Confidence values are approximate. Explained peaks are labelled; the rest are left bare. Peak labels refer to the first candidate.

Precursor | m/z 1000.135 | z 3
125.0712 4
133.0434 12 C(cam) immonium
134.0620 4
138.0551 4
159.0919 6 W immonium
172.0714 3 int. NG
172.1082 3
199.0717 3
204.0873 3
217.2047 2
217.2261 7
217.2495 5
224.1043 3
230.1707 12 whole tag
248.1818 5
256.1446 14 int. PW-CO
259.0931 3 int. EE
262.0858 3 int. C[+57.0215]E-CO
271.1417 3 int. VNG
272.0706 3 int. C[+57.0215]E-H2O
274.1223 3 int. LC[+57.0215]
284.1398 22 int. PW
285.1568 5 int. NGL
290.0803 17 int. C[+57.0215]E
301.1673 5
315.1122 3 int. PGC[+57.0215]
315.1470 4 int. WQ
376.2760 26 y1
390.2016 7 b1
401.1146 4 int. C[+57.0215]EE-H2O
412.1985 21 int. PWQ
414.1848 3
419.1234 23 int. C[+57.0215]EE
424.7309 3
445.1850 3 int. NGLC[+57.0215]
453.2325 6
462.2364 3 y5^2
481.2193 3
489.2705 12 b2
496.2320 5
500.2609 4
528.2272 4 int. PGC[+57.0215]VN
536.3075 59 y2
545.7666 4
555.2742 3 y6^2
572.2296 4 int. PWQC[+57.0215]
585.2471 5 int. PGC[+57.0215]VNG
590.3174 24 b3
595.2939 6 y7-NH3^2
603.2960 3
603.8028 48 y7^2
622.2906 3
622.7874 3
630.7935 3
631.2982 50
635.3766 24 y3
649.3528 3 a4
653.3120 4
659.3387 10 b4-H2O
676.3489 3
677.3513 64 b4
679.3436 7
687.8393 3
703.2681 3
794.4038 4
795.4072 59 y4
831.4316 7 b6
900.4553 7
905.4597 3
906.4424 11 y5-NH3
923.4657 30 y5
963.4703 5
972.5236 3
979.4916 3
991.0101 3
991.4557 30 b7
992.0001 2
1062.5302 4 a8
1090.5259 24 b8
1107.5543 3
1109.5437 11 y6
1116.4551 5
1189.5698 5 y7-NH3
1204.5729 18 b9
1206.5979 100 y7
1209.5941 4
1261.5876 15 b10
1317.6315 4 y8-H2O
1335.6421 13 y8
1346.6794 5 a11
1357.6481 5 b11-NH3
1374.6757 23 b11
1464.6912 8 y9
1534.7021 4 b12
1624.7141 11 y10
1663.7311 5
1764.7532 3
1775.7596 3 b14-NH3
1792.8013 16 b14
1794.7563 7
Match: [+229.1629]-C[+57.0215]VTSPGC[+57.0215]VNGLC[+57.0215]EEPWQC[+57.0215]VC[+57.0215]K[+229.1629]
Reliability: secure
Modified residues: a TMT 6/10/11-plex tag on the N-terminus, carbamidomethylation on C1, carbamidomethylation on C7, carbamidomethylation on C12, carbamidomethylation on C18, carbamidomethylation on C20 and a TMT 6/10/11-plex tag on K21 | Chemical formula: C119[13C]8H202N32[15N]2O39S5 | Monoisotopic mass: 2997.3681 Da | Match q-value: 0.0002 | Protein match: Protein delta homolog 1 (Dlk1, O70534) | Protein positions: 57-77 | Stretches of unproven order: P5-G6

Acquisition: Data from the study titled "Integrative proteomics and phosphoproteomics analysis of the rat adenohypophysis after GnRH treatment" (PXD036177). Sample: Rattus norvegicus. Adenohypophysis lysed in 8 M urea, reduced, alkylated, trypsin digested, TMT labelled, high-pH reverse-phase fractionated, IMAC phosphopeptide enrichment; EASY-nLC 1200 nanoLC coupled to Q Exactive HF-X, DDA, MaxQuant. Conditions of this sample: material: adenohypophysis; multiplexed conditions: negative control and GnRH (gonadorelin) treated. Proteolysis was carried out with trypsin. Fragmentation used: HCD.